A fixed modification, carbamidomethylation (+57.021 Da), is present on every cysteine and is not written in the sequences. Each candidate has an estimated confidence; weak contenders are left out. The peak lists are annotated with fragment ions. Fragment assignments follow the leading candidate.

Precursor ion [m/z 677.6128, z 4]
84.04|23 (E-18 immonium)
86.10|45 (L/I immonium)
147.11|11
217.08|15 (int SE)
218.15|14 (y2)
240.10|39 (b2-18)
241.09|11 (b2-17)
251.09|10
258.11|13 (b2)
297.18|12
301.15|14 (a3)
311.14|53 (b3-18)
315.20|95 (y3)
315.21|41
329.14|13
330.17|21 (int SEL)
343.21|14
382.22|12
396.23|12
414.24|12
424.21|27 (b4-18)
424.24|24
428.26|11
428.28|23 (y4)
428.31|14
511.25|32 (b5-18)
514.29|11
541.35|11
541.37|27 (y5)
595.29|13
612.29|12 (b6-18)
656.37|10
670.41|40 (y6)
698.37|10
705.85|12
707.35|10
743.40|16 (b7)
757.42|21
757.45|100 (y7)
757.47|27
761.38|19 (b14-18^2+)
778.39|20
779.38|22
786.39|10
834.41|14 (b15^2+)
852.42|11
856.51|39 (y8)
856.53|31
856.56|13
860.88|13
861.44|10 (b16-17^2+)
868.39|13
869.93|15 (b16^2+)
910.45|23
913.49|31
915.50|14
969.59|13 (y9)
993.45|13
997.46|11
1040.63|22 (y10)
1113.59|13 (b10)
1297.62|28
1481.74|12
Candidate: EQALSTLQLEHTSTQALVSELLPAK
Confidence: 99%
Could also be: none in contention
Chemical formula: C118H199N31O41; Theoretical neutral mass: 2706.4440 Da; Precursor error: -8.1 ppm; Explained intensity: 57%; Bond coverage: 12 of 24; Protein match: Nuclear mitotic apparatus protein 1 (NUMA1, Q14980); Species: Homo sapiens; Stretches of unproven order: E1-Q2, A3-L7, Q8-E10, H11-Q15, A24-K25

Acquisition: Source species: Homo sapiens. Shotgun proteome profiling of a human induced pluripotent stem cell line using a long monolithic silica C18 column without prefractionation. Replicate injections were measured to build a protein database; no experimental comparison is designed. Recorded for this sample: material: induced pluripotent stem cells; strain: 32R1-P32. The protease used was trypsin. Mass spectrometer: TripleTOF 5600.